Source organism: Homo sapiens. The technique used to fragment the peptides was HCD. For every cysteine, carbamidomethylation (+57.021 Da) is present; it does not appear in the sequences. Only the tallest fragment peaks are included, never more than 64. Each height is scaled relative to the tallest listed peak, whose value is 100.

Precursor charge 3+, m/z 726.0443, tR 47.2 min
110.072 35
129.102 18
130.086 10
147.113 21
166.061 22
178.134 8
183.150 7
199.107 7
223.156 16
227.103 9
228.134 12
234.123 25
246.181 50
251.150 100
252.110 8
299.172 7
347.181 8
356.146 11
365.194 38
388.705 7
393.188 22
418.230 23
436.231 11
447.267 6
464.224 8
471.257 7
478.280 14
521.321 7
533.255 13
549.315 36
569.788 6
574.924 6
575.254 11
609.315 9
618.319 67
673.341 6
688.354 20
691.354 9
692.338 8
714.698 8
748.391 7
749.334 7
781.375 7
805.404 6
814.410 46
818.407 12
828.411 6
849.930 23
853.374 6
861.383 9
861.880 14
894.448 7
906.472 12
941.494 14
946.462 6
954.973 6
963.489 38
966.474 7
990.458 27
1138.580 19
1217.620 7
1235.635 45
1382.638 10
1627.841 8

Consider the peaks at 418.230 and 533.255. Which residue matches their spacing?
Peak-to-peak difference 115.025; matches asparagine (N) with deamidation, residue mass 115.027.

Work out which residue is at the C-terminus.
K (lysine).

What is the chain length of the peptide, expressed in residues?
20 residues long.

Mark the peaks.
{"b2": 251.150, "y11²⁺": 618.319, "y2": 246.181, "y15²⁺": 814.410, "y11": 1235.635, "b3": 365.194, "y18²⁺": 963.489, "b5": 549.315, "imm H": 110.072, "y4": 418.230, "y16²⁺": 849.930, "internal PGTH": 393.188, "y1": 147.113, "y19³⁺": 688.354, "y10": 1138.580, "y1-H2O": 129.102, "a2": 223.156, "b9": 941.494, "b4": 478.280, "y5": 533.255, "y17²⁺": 906.472, "internal NL": 228.134, "internal HNLA": 436.231, "y1-NH3": 130.086, "y11-H2O²⁺": 609.315, "internal HN": 252.110, "b3-H2O": 347.181, "y11-H2O": 1217.620, "a5": 521.321, "internal NLA": 299.172, "y7": 781.375, "y18-NH3²⁺": 954.973, "y15-H2O²⁺": 805.404, "y10²⁺": 569.788}

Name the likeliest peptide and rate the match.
{"LHNLAPGTHPPFLTFN(+0.98)GDVK": "99%"}